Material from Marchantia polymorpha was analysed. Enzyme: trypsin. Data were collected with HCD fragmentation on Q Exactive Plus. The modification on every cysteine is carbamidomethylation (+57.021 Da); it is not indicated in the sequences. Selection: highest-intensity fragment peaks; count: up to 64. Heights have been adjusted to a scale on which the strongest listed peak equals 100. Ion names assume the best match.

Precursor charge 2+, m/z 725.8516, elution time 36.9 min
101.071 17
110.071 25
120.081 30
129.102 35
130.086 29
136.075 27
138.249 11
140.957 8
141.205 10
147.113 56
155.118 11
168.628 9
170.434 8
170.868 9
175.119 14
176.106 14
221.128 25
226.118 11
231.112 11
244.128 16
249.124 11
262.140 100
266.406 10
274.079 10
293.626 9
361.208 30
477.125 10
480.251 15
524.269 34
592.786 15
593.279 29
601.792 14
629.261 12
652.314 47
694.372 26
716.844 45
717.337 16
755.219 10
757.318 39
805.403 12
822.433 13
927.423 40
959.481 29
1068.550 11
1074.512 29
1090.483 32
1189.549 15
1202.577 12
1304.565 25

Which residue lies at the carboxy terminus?
Lysine, i.e. K.

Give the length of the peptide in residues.
Residue count: 12.

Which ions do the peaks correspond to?
Imm-Q 101.071; Imm-H 110.071; Imm-F 120.081; y1-18 129.102; y1-17 130.086; Imm-Y 136.075; y1 147.113; a2 221.128; b2-18 231.112; y2-18 244.128; b2 249.124; y2 262.140; y3 361.208; y8^2 480.251; y4 524.269; y10-18^2 592.786; y10-17^2 593.279; y10^2 601.792; b5 629.261; y11^2 652.314; y6 694.372; p-18^2 716.844; p-17^2 717.337; b6 757.318; y7-17 805.403; y7 822.433; b8 927.423; y8 959.481; y9 1074.512; b9 1090.483; b10 1189.549; y10 1202.577; b11 1304.565

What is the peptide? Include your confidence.
FTQDHQGIYVDK, probability 0.99

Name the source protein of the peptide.
CBM20 domain-containing protein (AXG93_4295s1460, A0A176WC31), residues 299 to 310 (other genes whose proteins hold it: 1).

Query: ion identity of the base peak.
The ion y2 accounts for m/z 262.140: the last 2 residues (DK), charge 1+.

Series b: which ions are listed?
b2, b5, b6, b8, b9, b10 and b11.

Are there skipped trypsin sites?
No missed sites.